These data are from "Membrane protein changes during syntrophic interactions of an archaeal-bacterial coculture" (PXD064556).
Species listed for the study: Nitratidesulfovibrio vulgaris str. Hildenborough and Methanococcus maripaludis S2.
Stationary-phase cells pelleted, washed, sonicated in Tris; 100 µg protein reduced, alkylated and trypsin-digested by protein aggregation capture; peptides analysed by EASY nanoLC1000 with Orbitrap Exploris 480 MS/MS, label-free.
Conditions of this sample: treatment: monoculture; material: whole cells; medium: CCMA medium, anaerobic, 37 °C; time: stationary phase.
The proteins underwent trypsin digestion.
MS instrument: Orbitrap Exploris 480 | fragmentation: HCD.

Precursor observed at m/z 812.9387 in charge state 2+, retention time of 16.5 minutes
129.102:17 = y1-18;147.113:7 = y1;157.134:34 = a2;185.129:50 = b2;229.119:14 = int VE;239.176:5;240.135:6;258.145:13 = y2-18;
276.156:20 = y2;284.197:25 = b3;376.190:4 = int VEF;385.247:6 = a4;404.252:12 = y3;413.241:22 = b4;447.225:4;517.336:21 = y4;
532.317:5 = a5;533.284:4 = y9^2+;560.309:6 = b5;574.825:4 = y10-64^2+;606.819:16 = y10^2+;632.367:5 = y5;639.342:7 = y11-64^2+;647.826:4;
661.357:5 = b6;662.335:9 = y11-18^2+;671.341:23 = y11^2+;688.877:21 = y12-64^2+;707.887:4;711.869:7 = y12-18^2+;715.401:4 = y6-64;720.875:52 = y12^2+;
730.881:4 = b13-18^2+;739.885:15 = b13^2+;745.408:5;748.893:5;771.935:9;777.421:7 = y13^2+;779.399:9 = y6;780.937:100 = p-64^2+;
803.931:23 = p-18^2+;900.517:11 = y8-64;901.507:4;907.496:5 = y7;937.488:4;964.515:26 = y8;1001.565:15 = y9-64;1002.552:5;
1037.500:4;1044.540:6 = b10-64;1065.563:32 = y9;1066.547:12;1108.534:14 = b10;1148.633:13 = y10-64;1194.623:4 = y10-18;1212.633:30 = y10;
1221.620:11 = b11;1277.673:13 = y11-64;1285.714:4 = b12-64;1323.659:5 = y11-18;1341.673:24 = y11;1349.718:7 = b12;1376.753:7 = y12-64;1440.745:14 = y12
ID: AIVEFTGKM[+15.9949]DLKEK
Posterior probability: 99%
Competing matches: none in contention
Modifications: oxidation on M9
Calculated mass: 1623.8542 Da
Precursor mass error: +5.3 ppm
Intensity explained: 92%
Cleavages seen: 13 of 13
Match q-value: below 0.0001
Source protein: Small ribosomal subunit protein uS9 (rps9, Q6LXM5)
Location: 84-97
Species: Methanococcus maripaludis
Residues the ladder does not order: none